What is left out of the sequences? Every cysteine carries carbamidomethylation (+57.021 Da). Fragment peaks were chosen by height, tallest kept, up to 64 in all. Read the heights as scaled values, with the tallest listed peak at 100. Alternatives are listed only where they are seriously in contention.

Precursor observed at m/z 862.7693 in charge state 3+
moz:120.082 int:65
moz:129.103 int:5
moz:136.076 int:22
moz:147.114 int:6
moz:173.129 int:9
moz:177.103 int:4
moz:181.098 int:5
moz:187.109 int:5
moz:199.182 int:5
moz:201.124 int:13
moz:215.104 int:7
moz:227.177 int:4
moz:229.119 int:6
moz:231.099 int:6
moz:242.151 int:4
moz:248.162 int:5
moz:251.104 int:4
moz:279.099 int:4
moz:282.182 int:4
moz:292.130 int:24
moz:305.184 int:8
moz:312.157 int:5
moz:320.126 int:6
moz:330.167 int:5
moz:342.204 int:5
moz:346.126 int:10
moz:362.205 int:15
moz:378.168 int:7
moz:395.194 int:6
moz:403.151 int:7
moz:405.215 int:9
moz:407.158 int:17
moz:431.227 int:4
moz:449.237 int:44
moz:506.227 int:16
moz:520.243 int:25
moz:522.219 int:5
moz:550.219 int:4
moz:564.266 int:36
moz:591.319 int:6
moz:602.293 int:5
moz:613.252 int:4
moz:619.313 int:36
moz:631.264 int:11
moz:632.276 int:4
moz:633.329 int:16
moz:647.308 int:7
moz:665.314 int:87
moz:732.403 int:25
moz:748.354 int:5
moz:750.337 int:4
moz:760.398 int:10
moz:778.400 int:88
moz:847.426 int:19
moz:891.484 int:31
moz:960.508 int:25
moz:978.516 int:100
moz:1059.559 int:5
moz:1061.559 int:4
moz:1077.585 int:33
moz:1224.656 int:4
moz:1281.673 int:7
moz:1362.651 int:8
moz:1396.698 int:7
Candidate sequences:
1. VDYQLIDITEDGFVSLLTDSGGTK, probability 99%
Theoretical neutral mass: 2585.2748 Da
Matched intensity: 91%
Order not shown by the fragments: V1-D2
Assigned peaks:
moz:120.082 int:65 assignment:imm. F
moz:129.103 int:5 assignment:y1-H2O+
moz:136.076 int:22 assignment:imm. Y
moz:147.114 int:6 assignment:y1+
moz:173.129 int:9 assignment:internal SL-CO
moz:177.103 int:4 assignment:n/a
moz:181.098 int:5 assignment:n/a
moz:187.109 int:5 assignment:a2+
moz:199.182 int:5 assignment:internal LI-CO
moz:201.124 int:13 assignment:internal SL
moz:215.104 int:7 assignment:b2+
moz:227.177 int:4 assignment:internal LI
moz:229.119 int:6 assignment:internal ID
moz:231.099 int:6 assignment:internal TE
moz:242.151 int:4 assignment:internal QL
moz:248.162 int:5 assignment:y2+
moz:251.104 int:4 assignment:internal DY-CO
moz:279.099 int:4 assignment:internal DY
moz:282.182 int:4 assignment:n/a
moz:292.130 int:24 assignment:internal YQ
moz:305.184 int:8 assignment:y3+
moz:312.157 int:5 assignment:internal DIT-H2O
moz:320.126 int:6 assignment:internal DGF
moz:330.167 int:5 assignment:internal DIT
moz:342.204 int:5 assignment:internal LID
moz:346.126 int:10 assignment:internal TED
moz:362.205 int:15 assignment:y4+
moz:378.168 int:7 assignment:b3+
moz:395.194 int:6 assignment:n/a
moz:403.151 int:7 assignment:internal TEDG
moz:405.215 int:9 assignment:internal YQL
moz:407.158 int:17 assignment:internal DYQ
moz:431.227 int:4 assignment:y5-H2O+
moz:449.237 int:44 assignment:y5+
moz:506.227 int:16 assignment:b4+
moz:520.243 int:25 assignment:internal DYQL
moz:522.219 int:5 assignment:n/a
moz:550.219 int:4 assignment:n/a
moz:564.266 int:36 assignment:y6+
moz:591.319 int:6 assignment:a5+
moz:602.293 int:5 assignment:n/a
moz:613.252 int:4 assignment:n/a
moz:619.313 int:36 assignment:b5+
moz:631.264 int:11 assignment:n/a
moz:632.276 int:4 assignment:n/a
moz:633.329 int:16 assignment:n/a
moz:647.308 int:7 assignment:y7-H2O+
moz:665.314 int:87 assignment:y7+
moz:732.403 int:25 assignment:b6+
moz:748.354 int:5 assignment:n/a
moz:750.337 int:4 assignment:n/a
moz:760.398 int:10 assignment:n/a
moz:778.400 int:88 assignment:y8+
moz:847.426 int:19 assignment:b7+
moz:891.484 int:31 assignment:y9+
moz:960.508 int:25 assignment:b8+
moz:978.516 int:100 assignment:y10+
moz:1059.559 int:5 assignment:n/a
moz:1061.559 int:4 assignment:b9+
moz:1077.585 int:33 assignment:y11+
moz:1224.656 int:4 assignment:y12+
moz:1281.673 int:7 assignment:y13+
moz:1362.651 int:8 assignment:b12+
moz:1396.698 int:7 assignment:y14+

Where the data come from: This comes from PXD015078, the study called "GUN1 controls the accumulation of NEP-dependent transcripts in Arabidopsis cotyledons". The biological material was derived from Arabidopsis thaliana. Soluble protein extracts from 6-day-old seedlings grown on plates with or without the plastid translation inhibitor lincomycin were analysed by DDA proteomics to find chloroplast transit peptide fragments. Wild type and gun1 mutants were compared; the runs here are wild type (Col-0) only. Experimental condition: strain: Col-0; genotype: wild type; material: seedlings (cotyledons); treatment: lincomycin; time: 6 days after sowing; extract: soluble protein fraction. enzyme=trypsin. The data come from Q Exactive.